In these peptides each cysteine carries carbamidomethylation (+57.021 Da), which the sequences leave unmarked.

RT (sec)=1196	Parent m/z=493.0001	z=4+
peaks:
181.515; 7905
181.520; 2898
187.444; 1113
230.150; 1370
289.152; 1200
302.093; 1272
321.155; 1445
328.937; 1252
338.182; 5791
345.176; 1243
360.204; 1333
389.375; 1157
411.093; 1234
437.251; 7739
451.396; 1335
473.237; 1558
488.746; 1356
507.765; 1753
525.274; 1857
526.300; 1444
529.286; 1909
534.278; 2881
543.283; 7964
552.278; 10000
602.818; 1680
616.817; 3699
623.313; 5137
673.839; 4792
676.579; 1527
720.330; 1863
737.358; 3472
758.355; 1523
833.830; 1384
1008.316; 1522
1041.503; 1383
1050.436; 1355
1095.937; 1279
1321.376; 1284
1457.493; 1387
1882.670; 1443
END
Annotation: 230.15 is b2 | 321.16 is y2-17 | 338.18 is y2 | 345.18 is b3 | 437.25 is y3 | 473.24 is b5 | 488.75 is parent-17^4 | 507.77 is b11^2 | 534.28 is b12-18^2 | 543.28 is b12^2 | 552.28 is y4 | 616.82 is b13^2 | 623.31 is y5 | 673.84 is b14^2 | 720.33 is y6-17 | 737.36 is y6 | 758.36 is b16-17^2
Proposed sequence: TKDGASKPTGAAFNADVYR (almost certain)
Chemical formula: C85H133N25O29
Theoretical neutral mass: 1967.9701 Da
Mass error: +0.6 ppm
Matched intensity: 61%
Bond coverage: 10 of 18
Protein match: Uncharacterized protein (CHLRE_08g367550v5, A0A2K3DGZ5)
Residues: 80-98
Organism: Chlamydomonas reinhardtii
Order taken from the database: T1-K2, G4-A5, S6-A11, Y18-R19

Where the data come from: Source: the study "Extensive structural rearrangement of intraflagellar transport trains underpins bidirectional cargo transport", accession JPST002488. Material from Chlamydomonas reinhardtii was analysed. Sample conditions: strain: CC-4422 (dhc1b-3, mt+); genotype: dhc1b-3 temperature-sensitive dynein-2 heavy chain mutant; material: cilia; treatment: 34 °C for 10 hours, in situ DSSO cross-linking; medium: Tris-acetate-phosphate (TAP); extract: DSSO cross-linked peptides, size exclusion chromatography fraction; fraction: SEC C4. The proteins had been digested by trypsin. The spectra were recorded on Orbitrap Eclipse.